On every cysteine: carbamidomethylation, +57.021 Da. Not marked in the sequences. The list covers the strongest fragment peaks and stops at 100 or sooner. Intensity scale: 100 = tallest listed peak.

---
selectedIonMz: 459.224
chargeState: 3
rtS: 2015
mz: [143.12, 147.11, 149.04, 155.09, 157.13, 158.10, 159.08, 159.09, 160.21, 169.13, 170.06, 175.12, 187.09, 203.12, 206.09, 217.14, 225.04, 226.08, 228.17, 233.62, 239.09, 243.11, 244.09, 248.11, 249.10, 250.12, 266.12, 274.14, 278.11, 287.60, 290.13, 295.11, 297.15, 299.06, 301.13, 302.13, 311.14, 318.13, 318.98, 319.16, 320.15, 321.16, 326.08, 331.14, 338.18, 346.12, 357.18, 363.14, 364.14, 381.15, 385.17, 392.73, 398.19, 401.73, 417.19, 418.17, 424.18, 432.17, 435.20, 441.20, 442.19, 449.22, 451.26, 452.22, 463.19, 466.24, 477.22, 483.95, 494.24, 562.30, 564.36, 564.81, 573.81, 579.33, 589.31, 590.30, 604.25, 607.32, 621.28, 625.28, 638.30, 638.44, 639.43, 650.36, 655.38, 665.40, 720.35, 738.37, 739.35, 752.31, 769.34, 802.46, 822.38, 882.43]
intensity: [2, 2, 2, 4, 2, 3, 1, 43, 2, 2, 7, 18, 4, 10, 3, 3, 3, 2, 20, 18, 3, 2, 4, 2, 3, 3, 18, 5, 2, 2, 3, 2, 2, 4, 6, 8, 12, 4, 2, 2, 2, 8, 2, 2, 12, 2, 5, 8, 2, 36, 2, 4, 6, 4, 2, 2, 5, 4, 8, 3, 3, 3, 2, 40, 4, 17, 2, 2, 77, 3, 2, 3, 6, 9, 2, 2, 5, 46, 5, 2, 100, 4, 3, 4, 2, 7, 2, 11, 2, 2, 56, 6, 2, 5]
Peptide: HQDILMWNYR
How sure: secure, 99%
Organism: Equus caballus
Measured neutral mass: 1374.650 Da
Stretches of unproven order: H1-Q2
Explained peaks:
- 159.09: W immonium
- 175.12: y1
- 244.09: int QD
- 248.11: b2-18
- 249.10: b2-17
- 250.12: int NY-28
- 266.12: b2
- 278.11: int NY
- 290.13: int MW-28
- 301.13: int WN
- 311.14: y4-17(2+)
- 318.13: int MW
- 321.16: y2-17
- 338.18: y2
- 357.18: int QDI
- 363.14: b3-18
- 381.15: b3
- 435.20: y3-17
- 452.22: y3
- 466.24: a4
- 494.24: b4
- 579.33: a5
- 589.31: b5-18
- 607.32: b5
- 621.28: y4-17
- 638.30: y4
- 720.35: b6-18
- 738.37: b6
- 752.31: y5-17
- 769.34: y5
- 882.43: y6

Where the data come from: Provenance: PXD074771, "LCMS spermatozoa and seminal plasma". The sample under study is from Equus caballus. Sample details: material: spermatozoa (semen pellet). Digested with trypsin. The instrument in this experiment was Q Exactive HF; ions were fragmented by HCD.